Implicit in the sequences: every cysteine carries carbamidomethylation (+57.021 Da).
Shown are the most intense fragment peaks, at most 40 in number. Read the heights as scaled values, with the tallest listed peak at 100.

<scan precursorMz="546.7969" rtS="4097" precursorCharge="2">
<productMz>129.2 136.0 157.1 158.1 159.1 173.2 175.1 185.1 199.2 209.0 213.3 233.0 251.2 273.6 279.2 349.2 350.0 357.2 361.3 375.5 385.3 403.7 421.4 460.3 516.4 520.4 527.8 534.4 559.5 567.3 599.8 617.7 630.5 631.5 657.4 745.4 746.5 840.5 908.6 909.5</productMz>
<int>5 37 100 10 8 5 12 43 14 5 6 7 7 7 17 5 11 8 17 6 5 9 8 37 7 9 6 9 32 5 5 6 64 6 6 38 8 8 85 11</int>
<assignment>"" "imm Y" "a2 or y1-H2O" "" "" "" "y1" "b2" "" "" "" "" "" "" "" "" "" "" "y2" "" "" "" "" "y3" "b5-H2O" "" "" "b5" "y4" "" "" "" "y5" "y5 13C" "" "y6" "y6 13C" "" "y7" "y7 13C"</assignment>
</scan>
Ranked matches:
1. AIYDAVVWR, probability 99%
Modified residues: none; Chemical formula: C52H77N13O13; Precursor error: +2.6 ppm; Species: Methylorubrum extorquens

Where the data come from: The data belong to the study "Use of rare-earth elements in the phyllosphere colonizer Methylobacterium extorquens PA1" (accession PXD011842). The sample was obtained from Methylorubrum extorquens PA1. Experimental condition: strain: PA1; material: bacterial cells. Peptides were produced with trypsin as the protease. Data were collected with HCD fragmentation on Orbitrap Fusion. MS2 resolution: low (0.5 m/z tolerance).